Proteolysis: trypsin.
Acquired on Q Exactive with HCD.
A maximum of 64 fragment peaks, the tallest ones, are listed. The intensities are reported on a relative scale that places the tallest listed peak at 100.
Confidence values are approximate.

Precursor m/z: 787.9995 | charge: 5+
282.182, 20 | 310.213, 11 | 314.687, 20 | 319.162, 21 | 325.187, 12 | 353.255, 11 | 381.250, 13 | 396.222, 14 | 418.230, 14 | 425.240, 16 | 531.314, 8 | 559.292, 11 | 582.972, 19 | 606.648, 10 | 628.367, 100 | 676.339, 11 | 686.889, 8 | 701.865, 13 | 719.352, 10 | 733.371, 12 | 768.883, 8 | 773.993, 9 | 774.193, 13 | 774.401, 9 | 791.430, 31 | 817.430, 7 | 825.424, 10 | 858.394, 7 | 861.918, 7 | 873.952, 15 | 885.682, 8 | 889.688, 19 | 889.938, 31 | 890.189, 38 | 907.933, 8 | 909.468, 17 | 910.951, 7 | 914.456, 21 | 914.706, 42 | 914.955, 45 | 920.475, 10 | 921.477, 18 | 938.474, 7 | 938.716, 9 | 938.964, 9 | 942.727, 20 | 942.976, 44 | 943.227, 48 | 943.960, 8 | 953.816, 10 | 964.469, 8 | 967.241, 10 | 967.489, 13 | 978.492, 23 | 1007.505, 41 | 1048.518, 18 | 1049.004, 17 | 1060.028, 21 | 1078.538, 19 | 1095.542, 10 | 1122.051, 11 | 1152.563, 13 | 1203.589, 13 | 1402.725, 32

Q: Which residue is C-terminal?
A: K = lysine.

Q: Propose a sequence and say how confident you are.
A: APLVLEQGLRGTHMENAYDFYKPNLASEYPLVDGK [almost certain]

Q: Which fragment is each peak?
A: {"b3": 282.182, "int PLV": 310.213, "y6^2": 314.687, "y3": 319.162, "int PNL": 325.187, "a4": 353.255, "b4": 381.250, "y7^2": 396.222, "y4": 418.230, "int PLVD": 425.240, "y5": 531.314, "b16^3": 582.972, "b17^3": 606.648, "y6": 628.367, "b13^2": 686.889, "y13^2": 701.865, "y7-17": 774.401, "y7": 791.430, "b16^2": 873.952, "b17^2": 909.468, "y8": 920.475, "y17^2": 978.492, "y9": 1007.505, "b19^2": 1048.518, "y18^2": 1060.028, "y10": 1078.538, "y19^2": 1095.542, "b20^2": 1122.051, "y20^2": 1152.563, "b21^2": 1203.589, "y13": 1402.725}

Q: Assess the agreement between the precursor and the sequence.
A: The m/z calculates to 787.9986, so the error is +1.2 ppm.